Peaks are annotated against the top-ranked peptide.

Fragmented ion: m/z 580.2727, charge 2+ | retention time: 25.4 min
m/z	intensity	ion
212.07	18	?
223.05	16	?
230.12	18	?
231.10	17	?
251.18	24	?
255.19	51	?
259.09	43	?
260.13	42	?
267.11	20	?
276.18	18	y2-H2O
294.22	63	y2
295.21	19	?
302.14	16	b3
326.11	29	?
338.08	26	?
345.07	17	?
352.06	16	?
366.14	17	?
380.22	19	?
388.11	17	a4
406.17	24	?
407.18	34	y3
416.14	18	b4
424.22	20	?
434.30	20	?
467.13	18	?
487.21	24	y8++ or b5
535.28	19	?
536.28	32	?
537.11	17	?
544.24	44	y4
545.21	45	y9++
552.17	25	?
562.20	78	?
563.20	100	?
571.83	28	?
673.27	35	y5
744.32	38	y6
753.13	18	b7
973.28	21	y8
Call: ADDNAEHLFK 0.99
Modified residues: none
Chemical formula: C50H74N14O18
Precursor error: +0.3 ppm
Protein match: Minor teichoic acid biosynthesis protein GgaB (ggaB, P46918)
Residues: 547-556
Organism: Bacillus subtilis

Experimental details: The sample derives from Bacillus subtilis subsp. subtilis NCIB 3610 = ATCC 6051 = DSM 10. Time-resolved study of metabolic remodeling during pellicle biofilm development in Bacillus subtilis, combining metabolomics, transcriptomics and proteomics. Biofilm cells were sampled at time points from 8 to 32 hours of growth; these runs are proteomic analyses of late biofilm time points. Recorded for this sample: strain: NCIB 3610; material: pellicle biofilm cells; time: 28 h. Proteins were subjected to digestion with trypsin. How were the ions fragmented? By HCD. Low-resolution MS/MS; allow 0.5 m/z on fragment masses.